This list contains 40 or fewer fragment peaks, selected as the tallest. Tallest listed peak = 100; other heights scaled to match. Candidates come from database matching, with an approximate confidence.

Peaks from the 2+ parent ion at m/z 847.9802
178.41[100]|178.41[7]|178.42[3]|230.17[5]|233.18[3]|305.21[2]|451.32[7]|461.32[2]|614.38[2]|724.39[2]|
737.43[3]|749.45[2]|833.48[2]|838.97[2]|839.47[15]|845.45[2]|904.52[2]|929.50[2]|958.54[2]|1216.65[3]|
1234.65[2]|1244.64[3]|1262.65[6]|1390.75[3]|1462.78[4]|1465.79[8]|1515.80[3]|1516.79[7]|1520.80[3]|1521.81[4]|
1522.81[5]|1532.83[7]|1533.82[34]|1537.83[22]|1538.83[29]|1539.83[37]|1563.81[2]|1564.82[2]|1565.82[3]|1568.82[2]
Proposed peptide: [+304.2071]-RFEIAC[+57.0215]YK[+304.2071] (confidence 0.90)
Modified residues: a TMTpro tag on the N-terminus, carbamidomethylation on C6 and a TMTpro tag on K8 | Chemical formula: C65[13C]14H125N15[15N]4O19S | Monoisotopic mass: 1693.9471 Da | Mass error: -0.7 ppm | Matched intensity: 14% | Taxon: Homo sapiens
Annotated peaks: 451.32 (y1) | 614.38 (y2) | 845.45 (y4) | 958.54 (y5) | 1234.65 (y7) | 461.32 (b1) | 737.43 (b3) | 1244.64 (b7) | 1216.65 (y7-H2O) | 833.48 (b4-NH3) | 904.52 (b5-NH3) | 838.97 (p-H2O^2) | 839.47 (p-NH3^2) | 305.21 (tag ion)

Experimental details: Organism: Homo sapiens. Sample details: strain: HCT116; material: cell lysate; extract: soluble fraction after 48-58 °C heat gradient; multiplexed treatments: water control, O-acetyl-ADP-ribose, ADP-ribose, nicotinamide, NAD, AMP (1 mM each). The proteins had been digested by trypsin. For these measurements the instrument was Orbitrap Fusion Lumos and fragmentation was done by HCD.